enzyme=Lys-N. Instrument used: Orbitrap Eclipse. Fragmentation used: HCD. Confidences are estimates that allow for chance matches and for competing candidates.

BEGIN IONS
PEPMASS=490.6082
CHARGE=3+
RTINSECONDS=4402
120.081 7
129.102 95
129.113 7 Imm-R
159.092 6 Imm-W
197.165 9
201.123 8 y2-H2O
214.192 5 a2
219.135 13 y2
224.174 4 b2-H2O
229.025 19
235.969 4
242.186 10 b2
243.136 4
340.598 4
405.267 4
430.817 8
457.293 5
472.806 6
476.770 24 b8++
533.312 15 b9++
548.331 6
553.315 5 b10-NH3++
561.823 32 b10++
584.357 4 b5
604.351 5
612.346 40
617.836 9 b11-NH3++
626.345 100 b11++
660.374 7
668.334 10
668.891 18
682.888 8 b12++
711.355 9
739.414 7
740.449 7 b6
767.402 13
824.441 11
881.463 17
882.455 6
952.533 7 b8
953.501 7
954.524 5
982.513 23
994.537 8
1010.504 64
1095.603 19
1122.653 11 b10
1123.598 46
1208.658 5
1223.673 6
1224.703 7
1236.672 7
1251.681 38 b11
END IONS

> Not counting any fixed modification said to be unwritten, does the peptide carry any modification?
No, none to report.

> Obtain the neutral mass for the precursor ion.
Multiplying (m/z − 1.00728) by 3 gives a neutral mass of 1468.803 Da.

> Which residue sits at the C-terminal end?
The residue is serine (S).

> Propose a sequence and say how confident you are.
KLGWVRPDLGELS (prob. 99%)

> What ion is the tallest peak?
At m/z 626.345 the ion is b11++, which denotes the first 11 residues (KLGWVRPDLGE), charge 2+.

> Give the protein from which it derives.
NADH dehydrogenase [ubiquinone] 1 alpha subcomplex subunit 8 (NDUFA8, P51970), residues 114 to 126.